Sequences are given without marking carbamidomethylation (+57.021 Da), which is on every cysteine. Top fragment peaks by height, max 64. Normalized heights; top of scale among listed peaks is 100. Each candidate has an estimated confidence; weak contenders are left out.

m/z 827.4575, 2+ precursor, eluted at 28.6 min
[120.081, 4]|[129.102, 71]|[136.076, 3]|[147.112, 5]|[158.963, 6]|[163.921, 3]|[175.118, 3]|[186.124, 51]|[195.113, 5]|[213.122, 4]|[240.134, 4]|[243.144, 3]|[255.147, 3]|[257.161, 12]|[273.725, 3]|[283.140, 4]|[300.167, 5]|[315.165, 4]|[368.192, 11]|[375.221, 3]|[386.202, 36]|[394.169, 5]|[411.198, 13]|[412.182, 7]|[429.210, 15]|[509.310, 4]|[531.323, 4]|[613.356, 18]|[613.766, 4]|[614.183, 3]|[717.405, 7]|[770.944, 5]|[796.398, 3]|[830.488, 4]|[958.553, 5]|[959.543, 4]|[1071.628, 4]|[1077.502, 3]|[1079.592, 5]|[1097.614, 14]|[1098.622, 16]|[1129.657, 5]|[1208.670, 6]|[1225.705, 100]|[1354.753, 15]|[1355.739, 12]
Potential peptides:
1. (carb)-AGKEPGLQIWRVEK	0.99
Elemental formula: C74H120N22O21
Calculated mass: 1652.8998 Da
Bonds covered: 9 of 13
Measured neutral mass: 1652.900 Da
Order not shown by the fragments: A1-K3, P5-G6, V12-E13
Peaks accounted for: 129.102 (y1-H2O); 147.112 (y1); 186.124 (internal GK); 283.140 (b3-NH3); 300.167 (b3); 315.165 (internal GKE); 375.221 (y3); 411.198 (b4-H2O); 412.182 (b4-NH3); 429.210 (b4); 509.310 (internal PGLQI); 531.323 (y4); 613.356 (y10++); 717.405 (y5); 830.488 (y6); 958.553 (y7); 1071.628 (y8); 1208.670 (y10-NH3); 1225.705 (y10); 1354.753 (y11)

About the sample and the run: Sampled organism(s): Homo sapiens. Experimental condition: material: lung tissue; clinical group: adjacent non-tumor lung; method: label-free LC-MS/MS, Q Exactive, basic reversed-phase fractionation; fraction: bRPLC fraction 10. Protease used: trypsin. Fragmentation: HCD.